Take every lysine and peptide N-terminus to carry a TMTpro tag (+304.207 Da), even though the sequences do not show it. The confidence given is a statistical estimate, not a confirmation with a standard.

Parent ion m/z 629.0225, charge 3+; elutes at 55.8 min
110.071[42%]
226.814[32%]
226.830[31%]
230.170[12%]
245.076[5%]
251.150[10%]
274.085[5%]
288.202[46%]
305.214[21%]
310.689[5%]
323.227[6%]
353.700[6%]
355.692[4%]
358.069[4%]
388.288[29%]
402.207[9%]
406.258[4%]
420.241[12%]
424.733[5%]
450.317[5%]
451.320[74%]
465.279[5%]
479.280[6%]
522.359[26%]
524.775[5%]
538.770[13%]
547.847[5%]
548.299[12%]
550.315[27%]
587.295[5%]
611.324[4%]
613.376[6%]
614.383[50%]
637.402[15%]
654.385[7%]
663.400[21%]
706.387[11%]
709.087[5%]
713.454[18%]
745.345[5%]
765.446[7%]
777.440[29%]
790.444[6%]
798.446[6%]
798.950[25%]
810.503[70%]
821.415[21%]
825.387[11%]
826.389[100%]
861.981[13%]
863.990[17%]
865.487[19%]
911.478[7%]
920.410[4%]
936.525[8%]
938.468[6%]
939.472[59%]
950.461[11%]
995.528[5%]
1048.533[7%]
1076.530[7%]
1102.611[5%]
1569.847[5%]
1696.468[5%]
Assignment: SSAINLTENEAK - confident, 99%
PTMs: only the fixed ones
Precursor mass error: +0.4 ppm
Bond coverage: 8 of 11
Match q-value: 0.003
Neutral mass: 1884.046 Da
Order not fixed by the main ion series: S1-S2, T7-E8, N9-E10
Fragment assignments:
305.21 → cleaved tag
451.32 → y1
479.28 → b2
522.36 → y2
550.32 → b3
663.40 → b4
765.45 → y4
777.44 → b5
995.53 → y6
1102.61 → b8-H2O
Looks chimeric with: DQYDLHPVYK, 3+, precursor 629.35. Ions: b2 548.30, y2 614.38, y3 713.45, y4 810.50, b4 826.39, b5 939.47, b6 1076.53

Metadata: The proteins were cleaved with trypsin. Acquisition was done on Orbitrap Fusion Lumos.